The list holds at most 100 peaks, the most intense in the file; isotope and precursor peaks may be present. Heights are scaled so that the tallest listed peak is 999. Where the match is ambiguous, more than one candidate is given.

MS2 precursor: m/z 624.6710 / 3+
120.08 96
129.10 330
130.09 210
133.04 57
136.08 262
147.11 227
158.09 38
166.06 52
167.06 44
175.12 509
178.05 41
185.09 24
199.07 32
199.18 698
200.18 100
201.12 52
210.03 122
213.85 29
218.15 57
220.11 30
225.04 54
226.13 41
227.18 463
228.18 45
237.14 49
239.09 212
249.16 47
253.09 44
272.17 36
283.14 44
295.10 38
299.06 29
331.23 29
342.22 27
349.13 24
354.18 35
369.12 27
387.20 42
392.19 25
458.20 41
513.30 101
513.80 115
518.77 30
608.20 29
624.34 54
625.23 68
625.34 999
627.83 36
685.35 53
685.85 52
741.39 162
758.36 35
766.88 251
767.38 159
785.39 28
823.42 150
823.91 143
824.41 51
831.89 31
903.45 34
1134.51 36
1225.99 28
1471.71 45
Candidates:
1) LLIYDNN[Deamidated]KRPSGIPDR | 65%
2) LLIYDN[Deamidated]NKRPSGIPDR | 25%
The site of the modification is ambiguous.
Protein's organism: Homo sapiens
Peak assignments under the best match: 199.18 (a_2), 175.12 (y_1), 227.18 (b_2), 136.08 (immonium Y), 766.88 (y_13++), 741.39 (y_7), 767.38 (y_13++ isotope), 823.42 (y_14++), 823.91 (y_14++ isotope), 513.80 (y_9++ isotope), 513.30 (y_9++), 200.18 (a_2 isotope), 685.35 (y_12++), 685.85 (y_12++ isotope), 824.41 (y_14++ 2nd isotope), 228.18 (b_2 isotope), 387.20 (y_3), 158.09 (y_1-NH3), 627.83 (y_11++), 758.36 (y_13-NH3++), 185.09 (PS internal)

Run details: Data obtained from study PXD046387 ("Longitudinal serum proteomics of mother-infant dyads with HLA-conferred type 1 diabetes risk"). The sample was prepared from Homo sapiens. Conditions of this sample: material: serum; clinical group: HLA-conferred type 1 diabetes risk. Cleavage enzyme: trypsin. The instrument was Q Exactive HF, and the fragmentation method was HCD.